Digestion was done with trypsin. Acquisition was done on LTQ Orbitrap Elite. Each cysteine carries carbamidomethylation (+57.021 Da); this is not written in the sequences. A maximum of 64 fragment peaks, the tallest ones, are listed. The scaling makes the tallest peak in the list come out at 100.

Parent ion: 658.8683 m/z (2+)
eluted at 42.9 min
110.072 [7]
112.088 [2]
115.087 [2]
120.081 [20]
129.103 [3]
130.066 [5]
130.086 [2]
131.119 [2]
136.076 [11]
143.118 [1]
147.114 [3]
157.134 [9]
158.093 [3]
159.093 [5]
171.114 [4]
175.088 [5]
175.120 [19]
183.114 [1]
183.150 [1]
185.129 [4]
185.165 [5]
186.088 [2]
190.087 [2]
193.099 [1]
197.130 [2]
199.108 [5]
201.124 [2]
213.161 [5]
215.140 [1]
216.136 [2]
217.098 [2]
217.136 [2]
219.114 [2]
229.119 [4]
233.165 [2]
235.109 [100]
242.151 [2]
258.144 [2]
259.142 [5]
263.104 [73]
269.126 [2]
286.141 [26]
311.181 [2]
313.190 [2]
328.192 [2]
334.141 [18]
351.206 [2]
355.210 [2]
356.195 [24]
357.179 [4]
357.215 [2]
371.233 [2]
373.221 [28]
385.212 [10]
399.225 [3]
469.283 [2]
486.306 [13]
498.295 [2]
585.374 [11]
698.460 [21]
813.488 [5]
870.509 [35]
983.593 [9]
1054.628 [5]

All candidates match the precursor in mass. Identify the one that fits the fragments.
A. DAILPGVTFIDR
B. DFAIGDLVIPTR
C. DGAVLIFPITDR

Final answer: B, DFAIGDLVIPTR. Matched b and y ions: 1 for A, 11 for B and 1 for C.

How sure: firm, 99%
Marked peaks: 235.11 is a2, 263.10 is b2, 870.51 is y8, 373.22 is y3, 286.14 is internal IGD, 356.20 is y3-17, 698.46 is y6, 120.08 is Imm-F, 175.12 is y1, 334.14 is b3, 486.31 is y4, 585.37 is y5, 385.21 is internal GDLV, 157.13 is internal AI-28, 983.59 is y9, 259.14 is y2-17, 213.16 is internal LV, 1054.63 is y10, 813.49 is y7, 185.17 is internal LV-28, 199.11 is internal PT, 171.11 is internal IG, 229.12 is internal DL, 185.13 is internal AI, 357.18 is internal AIGD, 399.23 is internal IGDL, 158.09 is y1-17, 201.12 is internal DL-28, 469.28 is y4-17, 112.09 is Imm-R-17, 219.11 is internal FA, 242.15 is internal AIG, 355.21 is y3-18, 143.12 is internal IG-28